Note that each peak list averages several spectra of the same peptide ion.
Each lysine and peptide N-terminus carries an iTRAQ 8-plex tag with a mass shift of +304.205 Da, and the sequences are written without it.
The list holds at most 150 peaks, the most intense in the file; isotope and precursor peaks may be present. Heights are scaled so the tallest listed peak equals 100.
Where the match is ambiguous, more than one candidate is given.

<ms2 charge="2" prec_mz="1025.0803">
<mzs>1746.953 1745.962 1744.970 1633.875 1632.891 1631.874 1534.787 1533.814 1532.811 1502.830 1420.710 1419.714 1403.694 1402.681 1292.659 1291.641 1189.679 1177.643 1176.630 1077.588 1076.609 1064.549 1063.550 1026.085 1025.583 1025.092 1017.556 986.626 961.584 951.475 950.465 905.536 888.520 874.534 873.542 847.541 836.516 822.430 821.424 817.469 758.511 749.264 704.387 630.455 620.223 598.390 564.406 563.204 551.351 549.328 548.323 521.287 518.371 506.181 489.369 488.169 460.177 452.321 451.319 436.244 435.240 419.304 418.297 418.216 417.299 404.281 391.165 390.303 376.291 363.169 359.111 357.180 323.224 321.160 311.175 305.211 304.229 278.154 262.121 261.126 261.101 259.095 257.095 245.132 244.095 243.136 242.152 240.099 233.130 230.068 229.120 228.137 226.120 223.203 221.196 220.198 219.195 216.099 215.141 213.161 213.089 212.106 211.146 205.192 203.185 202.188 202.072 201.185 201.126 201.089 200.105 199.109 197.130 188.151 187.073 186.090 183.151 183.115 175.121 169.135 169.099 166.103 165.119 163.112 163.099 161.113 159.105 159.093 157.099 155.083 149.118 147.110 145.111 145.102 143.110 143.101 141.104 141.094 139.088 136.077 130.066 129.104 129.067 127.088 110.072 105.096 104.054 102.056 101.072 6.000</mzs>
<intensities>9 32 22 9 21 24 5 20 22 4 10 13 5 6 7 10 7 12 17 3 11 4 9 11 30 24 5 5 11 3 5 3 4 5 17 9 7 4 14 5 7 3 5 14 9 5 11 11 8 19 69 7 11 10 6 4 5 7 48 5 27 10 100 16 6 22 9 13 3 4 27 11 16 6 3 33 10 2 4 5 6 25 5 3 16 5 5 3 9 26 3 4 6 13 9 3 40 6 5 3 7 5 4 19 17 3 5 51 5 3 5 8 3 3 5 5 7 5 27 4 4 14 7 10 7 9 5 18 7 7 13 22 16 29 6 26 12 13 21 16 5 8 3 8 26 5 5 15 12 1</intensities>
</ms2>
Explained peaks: 175.121 [y1], 435.240 [y3], 548.323 [y4], 821.424 [y7], 950.465 [y8], 1063.550 [y9], 1419.714 [y12], 1532.811 [y13], 1631.874 [y14], 418.297 [b1], 630.455 [b3], 758.511 [b4], 986.626 [b6], 321.160 [y2-NH3], 418.216 [y3-NH3], 1402.681 [y12-NH3], 390.303 [a1], 489.369 [a2], 1025.092 [prec^2], 357.180 [QEV internal], 101.072 [immonium Q], 102.056 [immonium E], 136.077 [immonium Y], 305.211 [whole tag], 419.304 [b1 13C], 436.244 [y3 13C], 549.328 [y4 13C], 822.430 [y7 13C], 951.475 [y8 13C], 1025.583 [prec^2 13C], 1026.085 [prec^2 13C2], 1064.549 [y9 13C], 1403.694 [y12-NH3 13C], 1420.710 [y12 13C], 1533.814 [y13 13C], 1632.891 [y14 13C], 1633.875 [y14 13C2]
First choice: IVIQEVLEASDIPYR
Probability correct: 0.99
Molecular formula: C86[13C]7H153N22[15N]O28 | Calculated mass: 2048.1461 Da | Explained intensity: 37% | From protein: Putative gluconeogenesis factor (ybhK, P75767)

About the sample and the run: The sample was obtained from Escherichia coli. Fragmentation was carried out by HCD.